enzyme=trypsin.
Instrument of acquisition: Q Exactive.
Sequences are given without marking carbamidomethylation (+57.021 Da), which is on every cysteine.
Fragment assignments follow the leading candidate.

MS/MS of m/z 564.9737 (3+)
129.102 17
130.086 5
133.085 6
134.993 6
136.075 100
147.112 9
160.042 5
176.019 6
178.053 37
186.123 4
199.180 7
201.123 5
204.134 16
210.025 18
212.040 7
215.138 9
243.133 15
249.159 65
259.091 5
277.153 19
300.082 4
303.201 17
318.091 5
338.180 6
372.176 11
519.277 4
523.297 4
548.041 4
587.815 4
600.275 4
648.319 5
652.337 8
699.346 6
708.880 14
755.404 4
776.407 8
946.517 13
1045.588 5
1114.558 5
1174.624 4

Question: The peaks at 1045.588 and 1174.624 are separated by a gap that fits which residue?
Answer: Delta = 129.036; match: glutamate (E) (residue mass 129.043).

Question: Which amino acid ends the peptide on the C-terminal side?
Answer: K (lysine).

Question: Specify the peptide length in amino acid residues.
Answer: The peptide has 15 residues.

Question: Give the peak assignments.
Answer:
- y1, 147.112
- y2, 204.134
- y3, 303.201
- y7, 776.407
- y9, 946.517
- y12 2+, 652.337
- y13 2+, 708.880
- b2, 277.153
- b4, 519.277
- b5, 648.319
- b9, 1045.588
- b9 2+, 523.297
- b10, 1174.624
- b10 2+, 587.815
- y1-H2O, 129.102
- y1-NH3, 130.086
- y2-H2O, 186.123
- a2, 249.159
- internal IE-CO, 215.138
- internal IE, 243.133
- internal EE, 259.091
- internal IEE, 372.176
- Imm-Y, 136.075

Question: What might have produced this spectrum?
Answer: YLIEEVGIKETDVGK
Confidence: high

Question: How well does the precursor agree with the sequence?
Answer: Using the theoretical m/z of 564.9733, one obtains an error of +0.7 ppm.